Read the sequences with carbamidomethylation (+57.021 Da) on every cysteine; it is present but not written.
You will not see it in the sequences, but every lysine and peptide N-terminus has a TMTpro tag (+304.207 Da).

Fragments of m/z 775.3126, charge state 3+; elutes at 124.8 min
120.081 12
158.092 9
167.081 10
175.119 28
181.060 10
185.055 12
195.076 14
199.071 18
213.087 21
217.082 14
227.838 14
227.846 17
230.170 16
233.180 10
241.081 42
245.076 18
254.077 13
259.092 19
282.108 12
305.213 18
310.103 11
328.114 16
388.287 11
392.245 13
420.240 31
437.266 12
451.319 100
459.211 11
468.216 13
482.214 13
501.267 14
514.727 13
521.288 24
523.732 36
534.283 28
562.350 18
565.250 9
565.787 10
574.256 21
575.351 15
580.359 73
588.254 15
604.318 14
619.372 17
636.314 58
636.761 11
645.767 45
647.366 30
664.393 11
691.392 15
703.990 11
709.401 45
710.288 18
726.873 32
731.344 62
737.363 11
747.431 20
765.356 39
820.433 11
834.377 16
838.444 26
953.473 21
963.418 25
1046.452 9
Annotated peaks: 451.319 is y1 | 580.359 is y2 | 709.401 is y3 | 838.444 is y4 | 953.473 is y5 | 392.245 is b1 | 521.288 is b2 | 636.314 is b3 | 765.356 is b4 | 562.350 is y2-H2O | 691.392 is y3-H2O | 820.433 is y4-H2O | 834.377 is b5-H3PO4 | 963.418 is b6-H3PO4 | 737.363 is a4 | 305.213 is whole tag
Shortlist: {"SEDES[+79.9663]ET[+79.9663]EDEEEK": 0.99}
PTMs: phosphorylation on S5 and phosphorylation on T7 | Calculated mass: 2322.9163 Da | Precursor mass error: -0.1 ppm | Explained intensity: 37% | From protein: DNA replication licensing factor MCM3 (MCM3, P25205) | Precursor neutral mass: 2322.916 Da | Residues whose order the peaks leave open: S5-E8

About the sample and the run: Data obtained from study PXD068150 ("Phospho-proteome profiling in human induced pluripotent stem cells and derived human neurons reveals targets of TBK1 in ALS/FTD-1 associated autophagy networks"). The sample was obtained from Homo sapiens. The sample: method: TMTpro 18-plex, Orbitrap HCD MS2. Enzyme: trypsin. Peptides were fragmented with HCD.